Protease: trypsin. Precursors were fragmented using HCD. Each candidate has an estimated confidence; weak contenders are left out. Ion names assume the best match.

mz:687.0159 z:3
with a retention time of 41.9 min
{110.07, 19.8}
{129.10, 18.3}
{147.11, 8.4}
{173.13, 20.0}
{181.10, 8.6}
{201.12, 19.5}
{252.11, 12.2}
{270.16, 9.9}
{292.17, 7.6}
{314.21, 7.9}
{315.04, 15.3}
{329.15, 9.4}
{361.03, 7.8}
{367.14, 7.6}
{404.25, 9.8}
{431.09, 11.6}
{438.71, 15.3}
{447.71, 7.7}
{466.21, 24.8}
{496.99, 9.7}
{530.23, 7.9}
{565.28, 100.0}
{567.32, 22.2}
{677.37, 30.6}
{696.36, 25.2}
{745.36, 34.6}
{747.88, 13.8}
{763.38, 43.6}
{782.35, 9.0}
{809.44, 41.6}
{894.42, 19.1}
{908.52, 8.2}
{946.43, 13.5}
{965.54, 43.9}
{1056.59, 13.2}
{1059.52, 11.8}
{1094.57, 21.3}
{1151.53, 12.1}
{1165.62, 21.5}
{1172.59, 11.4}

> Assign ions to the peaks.
m/z 147.11: y(1) +K
m/z 404.25: y(3) +KE
m/z 567.32: y(4) +Y
m/z 696.36: y(5) +E
m/z 809.44: y(6) +I
m/z 908.52: y(7) +V
m/z 965.54: y(8) +G
m/z 1094.57: y(9) +Q[Deamidated]
m/z 1165.62: y(10) +A
m/z 747.88: y(13)++ +PTM
m/z 252.11: b(2) +HN
m/z 367.14: b(3) +D
m/z 466.21: b(4) +V
m/z 565.28: b(5) +V
m/z 763.38: b(7) +PT
m/z 894.42: b(8) +M
m/z 447.71: b(8)++
m/z 1151.53: b(11) +AQ[Deamidated]G
m/z 129.10: y(1)-H2O
m/z 745.36: b(7)-H2O
m/z 438.71: b(8)-H2O++
m/z 292.17: YK internal
m/z 329.15: NDV internal
m/z 530.23: PTMAQ[Deamidated] internal
m/z 110.07: imm(H)

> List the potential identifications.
{"HNDVVPTMAQ[Deamidated]GVIEYKEK": 0.99}

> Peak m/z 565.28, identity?
The annotation at m/z 565.28 is b(5), which stands for the first 5 residues (HNDVV), charge 1+.

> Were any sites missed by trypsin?
Missed sites: 1, after K16.